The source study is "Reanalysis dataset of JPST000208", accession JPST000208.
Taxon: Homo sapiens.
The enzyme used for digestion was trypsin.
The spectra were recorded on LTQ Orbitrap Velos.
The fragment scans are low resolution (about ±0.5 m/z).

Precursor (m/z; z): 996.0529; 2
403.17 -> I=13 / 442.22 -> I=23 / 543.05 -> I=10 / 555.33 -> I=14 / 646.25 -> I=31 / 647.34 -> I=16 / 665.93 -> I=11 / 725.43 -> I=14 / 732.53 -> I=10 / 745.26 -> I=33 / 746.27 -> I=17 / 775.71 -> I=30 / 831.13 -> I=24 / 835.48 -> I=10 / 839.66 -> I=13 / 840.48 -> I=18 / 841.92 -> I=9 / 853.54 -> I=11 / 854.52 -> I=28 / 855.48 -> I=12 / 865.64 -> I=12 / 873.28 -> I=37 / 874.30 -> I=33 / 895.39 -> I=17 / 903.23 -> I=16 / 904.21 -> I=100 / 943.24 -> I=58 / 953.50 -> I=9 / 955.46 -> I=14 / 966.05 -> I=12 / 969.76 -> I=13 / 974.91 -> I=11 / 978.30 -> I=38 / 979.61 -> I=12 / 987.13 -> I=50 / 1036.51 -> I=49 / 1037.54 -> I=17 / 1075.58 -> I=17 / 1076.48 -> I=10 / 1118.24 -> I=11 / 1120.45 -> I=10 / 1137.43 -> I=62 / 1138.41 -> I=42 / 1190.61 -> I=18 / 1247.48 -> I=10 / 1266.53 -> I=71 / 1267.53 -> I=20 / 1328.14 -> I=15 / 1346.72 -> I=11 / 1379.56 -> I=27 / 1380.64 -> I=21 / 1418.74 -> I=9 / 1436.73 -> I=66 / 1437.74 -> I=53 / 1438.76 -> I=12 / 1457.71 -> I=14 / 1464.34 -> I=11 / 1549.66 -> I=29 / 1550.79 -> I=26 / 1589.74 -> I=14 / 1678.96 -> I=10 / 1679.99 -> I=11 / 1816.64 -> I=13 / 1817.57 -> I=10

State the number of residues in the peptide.
It contains 17 residues.

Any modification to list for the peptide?
The answer is no.

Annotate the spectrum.
y3 at 403.17; b4 at 442.22; b5 at 555.33; y5 at 646.25; y5 13C at 647.34; b7 at 725.43; y6 at 745.26; y6 13C at 746.27; y13++ at 775.71; b8 at 854.52; b8 13C at 855.48; y7 at 873.28; y15++ at 904.21; b9 at 955.46; parent-H2O++ at 987.13; y8 at 1036.51; y8 13C at 1037.54; y9-NH3 at 1120.45; y9 at 1137.43; y9 13C at 1138.41; y10 at 1266.53; y10 13C at 1267.53; y11 at 1379.56; y11 13C at 1380.64; y12 at 1436.73; y12 13C at 1437.74; y13 at 1549.66; y13 13C at 1550.79; y14 at 1678.96; y14 13C at 1679.99

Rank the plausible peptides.
LAKELGLETYKVNEVER (confidence 99%)

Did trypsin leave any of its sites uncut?
2, C-terminal to K3 and K11.